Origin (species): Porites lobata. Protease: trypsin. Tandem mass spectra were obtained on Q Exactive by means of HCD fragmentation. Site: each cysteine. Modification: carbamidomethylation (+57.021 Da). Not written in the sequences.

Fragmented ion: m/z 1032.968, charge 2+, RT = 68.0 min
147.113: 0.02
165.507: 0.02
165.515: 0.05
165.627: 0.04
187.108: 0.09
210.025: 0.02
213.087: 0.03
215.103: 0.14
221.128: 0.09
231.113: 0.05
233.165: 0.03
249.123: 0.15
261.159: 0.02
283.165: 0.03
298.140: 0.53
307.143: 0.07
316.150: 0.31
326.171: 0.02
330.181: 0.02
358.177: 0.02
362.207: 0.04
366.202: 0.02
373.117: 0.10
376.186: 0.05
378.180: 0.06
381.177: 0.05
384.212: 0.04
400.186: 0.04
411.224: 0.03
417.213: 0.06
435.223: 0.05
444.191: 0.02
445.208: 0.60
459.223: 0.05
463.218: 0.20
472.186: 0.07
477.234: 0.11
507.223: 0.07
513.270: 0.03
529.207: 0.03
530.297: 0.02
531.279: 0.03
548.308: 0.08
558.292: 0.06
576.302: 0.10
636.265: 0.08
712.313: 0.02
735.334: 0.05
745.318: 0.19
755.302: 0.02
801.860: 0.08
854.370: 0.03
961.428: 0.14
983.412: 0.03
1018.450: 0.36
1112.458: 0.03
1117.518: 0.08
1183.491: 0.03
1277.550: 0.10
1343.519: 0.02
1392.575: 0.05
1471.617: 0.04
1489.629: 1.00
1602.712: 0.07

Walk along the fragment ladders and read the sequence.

Precursor m/z = 1032.968, charge = 2+, neutral mass = 2063.921 Da.

Take water plus a proton (19.018) as the start and read the y series from the C-terminus:
y1 147.113: +128.095 = K
y2 307.143: +160.030 = C(+57.02)
y3 378.180: +71.037 = A
y4 507.223: +129.043 = E
y5 636.265: +129.042 = E
y6 735.334: +99.069 = V
y8 961.428: +226.094 = possibly E + P (order not shown)
y9 1018.450: +57.022 = G
y10 1117.518: +99.068 = V
y11 1277.550: +160.032 = C(+57.02)
y12 1392.575: +115.025 = D
y13 1489.629: +97.054 = P
y14 1602.712: +113.083 = L/I
Step from the last y ion to MH+: 462.22 = a gap, left open

b ladder from the N-terminus, baseline proton = 1.007:
b2 215.103: +214.096 = possibly D + V (order not shown)
b3 316.150: +101.047 = T
b4 463.218: +147.068 = F
b5 576.302: +113.084 = L/I

Partial sequence: <214.096>TFLPDCVG<226.094>VEEACK. Any L could be I.

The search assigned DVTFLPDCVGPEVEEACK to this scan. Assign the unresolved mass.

214.096 Da is DV, whose residues add up to 214.095.
226.094 Da is PE, whose residues add up to 226.095.
Whole peptide: calculated 2063.918 Da, measured 2063.921.

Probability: 0.99
Peak identities: y1 (147.113), a2 (187.108), int. PD (213.087), b2 (215.103), int. TF-CO (221.128), int. TF-H2O (231.113), int. FL-CO (233.165), int. TF (249.123), int. FL (261.159), b3-H2O (298.140), y2 (307.143), b3 (316.150), int. LPD (326.171), int. TFL (362.207), int. PDC (373.117), y3 (378.180), a4 (435.223), b4-H2O (445.208), b4 (463.218), int. PDCV (472.186), y4 (507.223), int. PDCVG (529.207), a5 (548.308), b5-H2O (558.292), b5 (576.302), y5 (636.265), y6 (735.334), y13 2+ (745.318), y14 2+ (801.860), y8 (961.428), y9 (1018.450), y10 (1117.518), y11 (1277.550), y12 (1392.575), y13-H2O (1471.617), y13 (1489.629), y14 (1602.712)